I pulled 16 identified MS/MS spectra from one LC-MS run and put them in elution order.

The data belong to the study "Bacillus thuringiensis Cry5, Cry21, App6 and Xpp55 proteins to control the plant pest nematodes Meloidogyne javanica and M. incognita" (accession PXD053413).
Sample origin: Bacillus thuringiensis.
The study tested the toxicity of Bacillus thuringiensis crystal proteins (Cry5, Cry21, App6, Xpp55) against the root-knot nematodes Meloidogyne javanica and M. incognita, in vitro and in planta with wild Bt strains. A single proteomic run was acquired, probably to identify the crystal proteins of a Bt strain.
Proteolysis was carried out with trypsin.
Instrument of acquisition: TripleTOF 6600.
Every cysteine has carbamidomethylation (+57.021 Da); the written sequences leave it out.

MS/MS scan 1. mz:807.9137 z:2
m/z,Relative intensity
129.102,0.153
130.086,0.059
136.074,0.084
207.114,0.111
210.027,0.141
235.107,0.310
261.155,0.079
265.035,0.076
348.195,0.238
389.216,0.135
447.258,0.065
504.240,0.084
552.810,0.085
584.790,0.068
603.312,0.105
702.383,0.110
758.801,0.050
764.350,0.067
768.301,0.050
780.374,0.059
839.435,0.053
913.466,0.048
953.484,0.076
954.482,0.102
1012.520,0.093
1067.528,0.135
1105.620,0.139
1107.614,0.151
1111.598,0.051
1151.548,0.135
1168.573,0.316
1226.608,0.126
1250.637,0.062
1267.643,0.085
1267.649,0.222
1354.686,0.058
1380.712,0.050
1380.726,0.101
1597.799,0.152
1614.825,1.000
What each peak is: [(261.155, "y2"), (389.216, "y4"), (504.240, "y5"), (603.312, "y6"), (702.383, "y7"), (839.435, "y8"), (953.484, "y9"), (1067.528, "y10"), (1168.573, "y11"), (584.790, "y11^2"), (1267.643, "y12"), (1380.726, "y13"), (235.107, "b2"), (348.195, "b3"), (447.258, "b4"), (913.466, "b8"), (1012.520, "b9"), (1111.598, "b10"), (1226.608, "b11"), (1354.686, "b13"), (129.102, "y1-H2O"), (130.086, "y1-NH3"), (1151.548, "y11-NH3"), (1250.637, "y12-NH3"), (207.114, "a2"), (1614.825, "p"), (136.074, "Imm-Y")]
ID: AYIVTNNHVVDGANK
Confidence in the match: very high
Intensity explained: 75%
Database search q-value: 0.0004

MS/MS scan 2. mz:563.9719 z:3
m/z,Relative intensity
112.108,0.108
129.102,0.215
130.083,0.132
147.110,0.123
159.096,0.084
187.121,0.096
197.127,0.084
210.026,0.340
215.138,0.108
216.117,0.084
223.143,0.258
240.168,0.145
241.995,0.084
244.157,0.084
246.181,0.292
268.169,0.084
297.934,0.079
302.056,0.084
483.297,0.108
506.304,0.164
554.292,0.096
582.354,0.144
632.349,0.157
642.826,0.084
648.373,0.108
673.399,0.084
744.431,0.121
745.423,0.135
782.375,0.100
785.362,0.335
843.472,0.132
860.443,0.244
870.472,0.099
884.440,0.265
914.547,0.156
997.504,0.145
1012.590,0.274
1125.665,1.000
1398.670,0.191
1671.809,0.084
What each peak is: [(147.110, "y1"), (632.349, "y6"), (483.297, "b5"), (582.354, "b6"), (870.472, "b9"), (129.102, "y1-H2O"), (130.083, "y1-NH3")]
ID: KPGSIVSSNTSGISVEK
Confidence in the match: high
Intensity explained: 15%
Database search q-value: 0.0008

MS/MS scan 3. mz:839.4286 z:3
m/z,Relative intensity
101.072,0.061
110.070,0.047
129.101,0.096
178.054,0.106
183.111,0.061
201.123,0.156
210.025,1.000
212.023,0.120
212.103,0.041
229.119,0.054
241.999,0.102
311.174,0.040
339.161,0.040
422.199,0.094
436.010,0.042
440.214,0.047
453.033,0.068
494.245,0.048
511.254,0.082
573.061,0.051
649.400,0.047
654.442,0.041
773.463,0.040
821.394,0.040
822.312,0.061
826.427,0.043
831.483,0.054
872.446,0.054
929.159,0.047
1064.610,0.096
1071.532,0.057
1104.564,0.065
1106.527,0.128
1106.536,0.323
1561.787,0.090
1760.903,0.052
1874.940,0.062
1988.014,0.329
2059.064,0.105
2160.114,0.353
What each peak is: [(1064.610, "y9"), (1561.787, "y14"), (1760.903, "y16"), (1874.940, "y17"), (1988.014, "y18"), (2059.064, "y19"), (2160.114, "y20"), (229.119, "b2"), (129.101, "y1-H2O"), (872.446, "y16-NH3^2"), (440.214, "b4-H2O"), (511.254, "b5-H2O"), (201.123, "a2"), (101.072, "Imm-Q"), (110.070, "Imm-H")]
ID: EVQTALNQAHGESSPAHKELLEK
Confidence in the match: high
Intensity explained: 38%
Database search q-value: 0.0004

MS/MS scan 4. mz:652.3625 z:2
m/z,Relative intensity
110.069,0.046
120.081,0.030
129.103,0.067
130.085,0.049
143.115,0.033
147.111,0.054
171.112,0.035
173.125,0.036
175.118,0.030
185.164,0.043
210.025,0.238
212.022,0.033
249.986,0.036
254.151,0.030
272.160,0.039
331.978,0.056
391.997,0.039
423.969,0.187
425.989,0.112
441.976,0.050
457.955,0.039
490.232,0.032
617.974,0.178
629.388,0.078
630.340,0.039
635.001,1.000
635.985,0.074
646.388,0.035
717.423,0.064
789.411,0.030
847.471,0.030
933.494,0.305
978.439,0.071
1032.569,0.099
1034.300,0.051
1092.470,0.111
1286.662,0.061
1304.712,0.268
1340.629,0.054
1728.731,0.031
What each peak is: [(147.111, "y1"), (646.388, "y5"), (717.423, "y6"), (933.494, "y8"), (1032.569, "y9"), (171.112, "b2"), (272.160, "b3"), (129.103, "y1-H2O"), (130.085, "y1-NH3"), (254.151, "b3-H2O"), (143.115, "a2")]
ID: GLTVSEATELRK
Confidence in the match: very high
Intensity explained: 21%
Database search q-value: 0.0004

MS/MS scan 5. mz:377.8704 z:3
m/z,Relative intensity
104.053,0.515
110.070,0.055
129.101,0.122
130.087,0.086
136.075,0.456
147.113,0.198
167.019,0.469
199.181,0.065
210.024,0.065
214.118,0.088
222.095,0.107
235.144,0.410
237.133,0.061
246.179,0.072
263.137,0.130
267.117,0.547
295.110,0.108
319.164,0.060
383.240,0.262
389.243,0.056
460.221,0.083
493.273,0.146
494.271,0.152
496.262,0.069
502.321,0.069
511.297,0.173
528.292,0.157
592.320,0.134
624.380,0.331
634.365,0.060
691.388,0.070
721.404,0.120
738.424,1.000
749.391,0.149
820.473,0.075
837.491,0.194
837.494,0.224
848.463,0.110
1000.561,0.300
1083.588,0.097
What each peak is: [(147.113, "y1"), (246.179, "y2"), (383.240, "y3"), (511.297, "y4"), (624.380, "y5"), (738.424, "y6"), (837.494, "y7"), (1000.561, "y8"), (295.110, "b2"), (129.101, "y1-H2O"), (130.087, "y1-NH3"), (494.271, "y4-NH3"), (721.404, "y6-NH3"), (820.473, "y7-NH3"), (267.117, "a2"), (214.118, "int. VN"), (235.144, "int. YV-CO"), (237.133, "int. HV"), (263.137, "int. YV"), (104.053, "Imm-M"), (110.070, "Imm-H"), (136.075, "Imm-Y")]
ID: MYVNIQHVK
Confidence in the match: very high
Intensity explained: 72%
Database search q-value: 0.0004

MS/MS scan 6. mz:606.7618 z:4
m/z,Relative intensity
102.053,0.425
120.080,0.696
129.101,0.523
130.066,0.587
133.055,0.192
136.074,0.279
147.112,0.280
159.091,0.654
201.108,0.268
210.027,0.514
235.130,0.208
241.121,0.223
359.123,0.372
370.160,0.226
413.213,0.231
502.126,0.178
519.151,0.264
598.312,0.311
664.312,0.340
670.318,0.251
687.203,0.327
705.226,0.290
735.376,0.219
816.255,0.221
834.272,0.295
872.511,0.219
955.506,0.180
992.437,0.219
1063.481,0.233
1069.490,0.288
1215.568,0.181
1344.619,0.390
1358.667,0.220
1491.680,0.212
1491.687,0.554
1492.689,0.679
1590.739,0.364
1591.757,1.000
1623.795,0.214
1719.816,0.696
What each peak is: [(147.112, "y1"), (413.213, "y3"), (670.318, "y5"), (1215.568, "y9"), (1344.619, "y10"), (1491.687, "y11"), (1590.739, "y12"), (1719.816, "y13"), (359.123, "b3"), (519.151, "b4"), (705.226, "b5"), (834.272, "b6"), (129.101, "y1-H2O"), (130.066, "y2-NH3^2"), (1069.490, "y8-NH3"), (664.312, "y10-NH3^2"), (502.126, "b4-NH3"), (816.255, "b6-H2O"), (120.080, "Imm-F"), (159.091, "Imm-W"), (1492.689, "y11+i")]
ID: QDDCWEVFEECKKEQHEK
Confidence in the match: very high
Intensity explained: 59%
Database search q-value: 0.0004

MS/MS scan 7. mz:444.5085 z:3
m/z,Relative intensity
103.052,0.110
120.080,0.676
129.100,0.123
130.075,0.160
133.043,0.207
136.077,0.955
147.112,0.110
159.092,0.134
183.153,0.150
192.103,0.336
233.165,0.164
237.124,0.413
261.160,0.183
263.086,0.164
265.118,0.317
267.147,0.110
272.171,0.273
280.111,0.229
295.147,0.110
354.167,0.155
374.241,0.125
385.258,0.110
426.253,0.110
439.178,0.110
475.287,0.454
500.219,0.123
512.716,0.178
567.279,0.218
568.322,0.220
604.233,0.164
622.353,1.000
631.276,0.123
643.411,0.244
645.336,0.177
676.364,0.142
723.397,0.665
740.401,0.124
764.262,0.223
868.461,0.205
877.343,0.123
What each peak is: [(147.112, "y1"), (604.233, "y4"), (764.262, "y5"), (877.343, "y6"), (439.178, "y6^2"), (512.716, "y7^2"), (129.100, "y1-H2O"), (133.043, "a1"), (280.111, "a2"), (120.080, "Imm-F")]
ID: CFFICCHCK
Confidence in the match: very high
Intensity explained: 22%
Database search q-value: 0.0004

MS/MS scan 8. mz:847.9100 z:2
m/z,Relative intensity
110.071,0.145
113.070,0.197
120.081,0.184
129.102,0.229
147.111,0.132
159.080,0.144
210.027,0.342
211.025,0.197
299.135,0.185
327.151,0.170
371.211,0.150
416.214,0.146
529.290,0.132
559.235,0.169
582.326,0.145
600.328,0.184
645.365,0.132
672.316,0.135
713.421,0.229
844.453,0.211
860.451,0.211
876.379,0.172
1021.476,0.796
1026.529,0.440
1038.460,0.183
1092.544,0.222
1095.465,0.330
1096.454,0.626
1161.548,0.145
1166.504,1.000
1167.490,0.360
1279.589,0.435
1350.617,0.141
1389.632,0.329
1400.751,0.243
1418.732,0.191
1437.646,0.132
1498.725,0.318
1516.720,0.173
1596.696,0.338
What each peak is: [(1038.460, "y8"), (1095.465, "y9"), (1166.504, "y10"), (1279.589, "y11"), (1350.617, "y12"), (1437.646, "y13"), (416.214, "b5"), (529.290, "b6"), (600.328, "b7"), (582.326, "b7-H2O"), (1389.632, "b14-NH3")]
ID: TGVSALAGYDNDIENR
Confidence in the match: high
Intensity explained: 31%
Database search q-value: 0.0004

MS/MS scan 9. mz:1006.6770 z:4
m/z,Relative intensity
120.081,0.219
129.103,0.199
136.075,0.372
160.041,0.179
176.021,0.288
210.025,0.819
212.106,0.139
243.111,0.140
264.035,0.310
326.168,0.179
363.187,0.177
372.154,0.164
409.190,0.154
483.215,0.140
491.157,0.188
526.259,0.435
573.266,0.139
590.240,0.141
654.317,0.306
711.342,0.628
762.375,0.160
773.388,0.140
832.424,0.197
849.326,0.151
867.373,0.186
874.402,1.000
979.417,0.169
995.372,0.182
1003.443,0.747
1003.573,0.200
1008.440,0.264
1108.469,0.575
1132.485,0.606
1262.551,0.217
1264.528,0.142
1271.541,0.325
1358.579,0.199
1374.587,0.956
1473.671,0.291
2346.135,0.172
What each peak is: [(526.259, "y4"), (654.317, "y6"), (711.342, "y7"), (874.402, "y8"), (1003.443, "y9"), (1132.485, "y10"), (1374.587, "y12"), (995.372, "b8"), (590.240, "b5-H2O"), (491.157, "int. TCND"), (120.081, "Imm-F"), (136.075, "Imm-Y")]
ID: FSNCVEEEIYPNNTVTCNDYTVNQEEYGGAYTSR
Confidence in the match: high
Intensity explained: 47%
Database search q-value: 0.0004

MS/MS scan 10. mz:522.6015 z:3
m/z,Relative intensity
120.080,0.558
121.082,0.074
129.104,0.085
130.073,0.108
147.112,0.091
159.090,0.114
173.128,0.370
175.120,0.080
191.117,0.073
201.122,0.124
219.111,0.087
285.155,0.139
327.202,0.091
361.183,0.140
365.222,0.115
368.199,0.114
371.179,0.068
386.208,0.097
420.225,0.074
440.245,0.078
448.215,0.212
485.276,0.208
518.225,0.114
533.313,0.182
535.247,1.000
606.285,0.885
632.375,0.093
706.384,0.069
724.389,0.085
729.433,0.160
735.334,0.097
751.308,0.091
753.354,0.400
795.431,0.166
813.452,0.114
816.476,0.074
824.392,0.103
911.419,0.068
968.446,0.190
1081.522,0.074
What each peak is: [(175.120, "y1"), (361.183, "y3"), (448.215, "y4"), (535.247, "y5"), (606.285, "y6"), (753.354, "y7"), (824.392, "y8"), (911.419, "y9"), (968.446, "y10"), (1081.522, "y11"), (201.122, "b2"), (386.208, "b4"), (485.276, "b5"), (813.452, "b9"), (518.225, "y5-NH3"), (735.334, "y7-H2O"), (368.199, "b4-H2O"), (724.389, "b8-H2O"), (795.431, "b9-H2O"), (173.128, "a2"), (191.117, "int. AF-CO"), (219.111, "int. AF"), (285.155, "int. VQG"), (327.202, "int. GVIG"), (120.080, "Imm-F"), (121.082, "Imm-F+i")]
ID: TVQGVIGSAFASSGER
Confidence in the match: very high
Intensity explained: 80%
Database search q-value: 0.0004

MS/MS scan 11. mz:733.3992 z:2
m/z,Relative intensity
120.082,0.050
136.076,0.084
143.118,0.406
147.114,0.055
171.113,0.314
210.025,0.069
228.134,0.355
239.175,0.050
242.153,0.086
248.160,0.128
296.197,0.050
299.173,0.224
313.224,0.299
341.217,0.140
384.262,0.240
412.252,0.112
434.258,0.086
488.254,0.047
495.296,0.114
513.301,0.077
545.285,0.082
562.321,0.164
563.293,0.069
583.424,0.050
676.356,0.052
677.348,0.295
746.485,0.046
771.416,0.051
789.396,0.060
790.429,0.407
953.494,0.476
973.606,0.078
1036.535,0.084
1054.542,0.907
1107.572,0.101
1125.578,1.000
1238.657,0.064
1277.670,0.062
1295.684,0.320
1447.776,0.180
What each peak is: [(147.114, "y1"), (248.160, "y2"), (434.258, "y4"), (562.321, "y5"), (677.348, "y6"), (790.429, "y7"), (953.494, "y8"), (1054.542, "y9"), (1125.578, "y10"), (563.293, "y10^2"), (1238.657, "y11"), (1295.684, "y12"), (171.113, "b2"), (228.134, "b3"), (341.217, "b4"), (412.252, "b5"), (513.301, "b6"), (676.356, "b7"), (545.285, "y5-NH3"), (1036.535, "y9-H2O"), (1107.572, "y10-H2O"), (1277.670, "y12-H2O"), (495.296, "b6-H2O"), (143.118, "a2"), (313.224, "a4"), (384.262, "a5"), (136.076, "Imm-Y")]
ID: GIGLATYLDQSVTK
Confidence in the match: very high
Intensity explained: 86%
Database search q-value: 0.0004

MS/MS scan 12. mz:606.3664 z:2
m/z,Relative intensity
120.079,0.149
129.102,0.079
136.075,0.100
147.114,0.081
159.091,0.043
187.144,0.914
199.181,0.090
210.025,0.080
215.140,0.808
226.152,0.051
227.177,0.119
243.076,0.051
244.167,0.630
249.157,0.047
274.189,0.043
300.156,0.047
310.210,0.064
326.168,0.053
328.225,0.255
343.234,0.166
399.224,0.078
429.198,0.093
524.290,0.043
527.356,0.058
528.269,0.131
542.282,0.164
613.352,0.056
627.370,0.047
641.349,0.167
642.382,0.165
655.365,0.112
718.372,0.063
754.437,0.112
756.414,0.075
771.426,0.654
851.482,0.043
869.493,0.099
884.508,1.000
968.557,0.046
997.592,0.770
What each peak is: [(147.114, "y1"), (244.167, "y2"), (343.234, "y3"), (527.356, "y5"), (642.382, "y6"), (771.426, "y7"), (884.508, "y8"), (997.592, "y9"), (215.140, "b2"), (328.225, "b3"), (756.414, "b7"), (869.493, "b8"), (968.557, "b9"), (129.102, "y1-H2O"), (310.210, "b3-H2O"), (851.482, "b8-H2O"), (187.144, "a2"), (199.181, "int. LI-CO"), (227.177, "int. LI"), (300.156, "int. DAL"), (399.224, "int. DALV"), (429.198, "int. LEDA")]
ID: TLILEDALVPK
Confidence in the match: very high
Intensity explained: 81%
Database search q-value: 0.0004

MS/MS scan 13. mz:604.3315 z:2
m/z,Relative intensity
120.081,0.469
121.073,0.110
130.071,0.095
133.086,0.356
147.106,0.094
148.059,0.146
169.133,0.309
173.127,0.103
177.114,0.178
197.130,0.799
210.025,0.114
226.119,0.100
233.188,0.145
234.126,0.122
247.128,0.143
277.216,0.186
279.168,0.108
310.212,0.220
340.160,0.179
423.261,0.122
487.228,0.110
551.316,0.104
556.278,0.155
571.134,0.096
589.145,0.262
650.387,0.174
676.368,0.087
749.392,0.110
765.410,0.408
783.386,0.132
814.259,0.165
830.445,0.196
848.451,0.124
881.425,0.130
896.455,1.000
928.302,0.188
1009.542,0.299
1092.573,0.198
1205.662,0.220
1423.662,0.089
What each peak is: [(148.059, "y1"), (247.128, "y2"), (676.368, "b7"), (848.451, "b9"), (830.445, "b9-H2O"), (173.127, "a2")]
ID: TVGYGVVATIVE
Confidence in the match: high
Intensity explained: 10%
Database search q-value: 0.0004

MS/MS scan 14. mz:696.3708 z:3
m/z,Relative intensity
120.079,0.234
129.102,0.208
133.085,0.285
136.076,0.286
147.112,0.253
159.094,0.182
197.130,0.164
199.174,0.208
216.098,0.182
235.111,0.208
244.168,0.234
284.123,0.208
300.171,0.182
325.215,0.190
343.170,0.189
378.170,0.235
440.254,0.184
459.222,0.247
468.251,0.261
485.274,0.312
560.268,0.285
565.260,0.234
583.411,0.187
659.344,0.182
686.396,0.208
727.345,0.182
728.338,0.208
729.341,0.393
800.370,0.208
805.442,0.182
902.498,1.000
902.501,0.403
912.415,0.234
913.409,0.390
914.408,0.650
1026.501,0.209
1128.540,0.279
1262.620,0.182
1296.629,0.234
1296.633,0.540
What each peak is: [(147.112, "y1"), (244.168, "y2"), (805.442, "y7"), (902.498, "y8"), (1262.620, "y12"), (485.274, "b5"), (129.102, "y1-H2O"), (468.251, "b5-NH3"), (284.123, "int. PAD"), (560.268, "int. PADYL"), (659.344, "int. PADYLV"), (136.076, "Imm-Y")]
ID: GLTNVILNDGSTPADYLVPK
Confidence in the match: high
Intensity explained: 33%
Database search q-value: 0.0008

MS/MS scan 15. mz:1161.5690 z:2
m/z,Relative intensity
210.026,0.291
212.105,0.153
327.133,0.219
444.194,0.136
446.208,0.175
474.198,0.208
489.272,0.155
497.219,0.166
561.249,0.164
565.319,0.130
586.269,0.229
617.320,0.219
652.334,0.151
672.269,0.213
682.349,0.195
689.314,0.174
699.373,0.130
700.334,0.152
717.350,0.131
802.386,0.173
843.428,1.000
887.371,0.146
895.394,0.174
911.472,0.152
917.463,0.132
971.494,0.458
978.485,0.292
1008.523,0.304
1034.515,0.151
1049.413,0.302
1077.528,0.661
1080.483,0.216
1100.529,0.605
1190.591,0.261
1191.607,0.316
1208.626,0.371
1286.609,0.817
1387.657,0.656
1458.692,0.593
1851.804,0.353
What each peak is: [(489.272, "y5"), (843.428, "y9"), (971.494, "y10"), (1100.529, "y11"), (1286.609, "y12"), (1387.657, "y13"), (1458.692, "y14"), (586.269, "b6-H2O"), (700.334, "b7-NH3"), (446.208, "int. LSNM")]
ID: ALSNMSIFATWEQPEGAGGSIR
Confidence in the match: high
Intensity explained: 42%
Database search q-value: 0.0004

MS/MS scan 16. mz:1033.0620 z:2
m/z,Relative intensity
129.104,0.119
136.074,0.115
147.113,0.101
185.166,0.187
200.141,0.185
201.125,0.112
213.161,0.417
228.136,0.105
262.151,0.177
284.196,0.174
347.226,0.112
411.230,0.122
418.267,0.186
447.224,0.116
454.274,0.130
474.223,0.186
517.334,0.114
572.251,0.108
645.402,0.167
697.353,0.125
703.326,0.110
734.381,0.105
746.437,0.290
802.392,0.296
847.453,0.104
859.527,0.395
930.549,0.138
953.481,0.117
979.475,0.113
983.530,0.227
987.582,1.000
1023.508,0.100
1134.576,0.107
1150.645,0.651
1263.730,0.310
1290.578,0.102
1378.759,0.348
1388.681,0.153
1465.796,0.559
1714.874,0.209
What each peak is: [(147.113, "y1"), (347.226, "y3"), (418.267, "y4"), (517.334, "y5"), (645.402, "y7"), (746.437, "y8"), (859.527, "y9"), (930.549, "y10"), (987.582, "y11"), (1150.645, "y12"), (1263.730, "y13"), (1378.759, "y14"), (1465.796, "y15"), (983.530, "y20^2"), (213.161, "b2"), (284.196, "b3"), (802.392, "b8"), (129.104, "y1-H2O"), (454.274, "b5-H2O"), (185.166, "a2"), (201.125, "int. SL"), (228.136, "int. GAV"), (136.074, "Imm-Y")]
ID: VIASTQSDLYGALTGAVASLK
Confidence in the match: very high
Intensity explained: 74%
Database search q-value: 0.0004